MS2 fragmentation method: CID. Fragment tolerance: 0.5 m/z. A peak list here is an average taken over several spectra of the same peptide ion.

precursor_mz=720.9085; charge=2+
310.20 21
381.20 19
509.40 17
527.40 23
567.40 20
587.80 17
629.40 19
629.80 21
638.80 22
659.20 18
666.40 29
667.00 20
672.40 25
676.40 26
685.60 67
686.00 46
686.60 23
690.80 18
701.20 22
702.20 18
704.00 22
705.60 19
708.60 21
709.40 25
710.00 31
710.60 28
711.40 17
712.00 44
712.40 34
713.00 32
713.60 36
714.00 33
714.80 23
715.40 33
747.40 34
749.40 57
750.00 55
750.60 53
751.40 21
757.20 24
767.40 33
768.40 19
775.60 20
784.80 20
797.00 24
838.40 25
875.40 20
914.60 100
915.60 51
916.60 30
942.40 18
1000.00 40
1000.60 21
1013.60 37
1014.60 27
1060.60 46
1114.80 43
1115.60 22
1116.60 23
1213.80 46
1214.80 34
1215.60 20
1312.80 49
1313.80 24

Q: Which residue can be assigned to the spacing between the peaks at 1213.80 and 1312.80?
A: Gap of 99.00 observed, consistent with residue mass 99.07 for valine (V).

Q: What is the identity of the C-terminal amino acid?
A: K = lysine.

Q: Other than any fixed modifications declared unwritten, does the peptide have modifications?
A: The answer is no.

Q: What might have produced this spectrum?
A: KVVTVFTVADAYK
Match probability: 0.99

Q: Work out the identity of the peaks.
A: 914.60 [y8] | 915.60 [y8 isotope] | 1312.80 [y12] | 1060.60 [b10] | 1213.80 [y11] | 712.00 [p-H2O++] | 1114.80 [y10] | 1013.60 [y9] | 1214.80 [y11 isotope] | 767.40 [y7] | 666.40 [y6] | 1014.60 [y9 isotope] | 1313.80 [y12 isotope] | 527.40 [b5] | 310.20 [y2 or b3-NH3] | 567.40 [y5] | 775.60 [b7] | 381.20 [y3] | 768.40 [y7 isotope] | 509.40 [b5-H2O]

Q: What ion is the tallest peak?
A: The ion y8 accounts for m/z 914.60: the last 8 residues (FTVADAYK), charge 1+.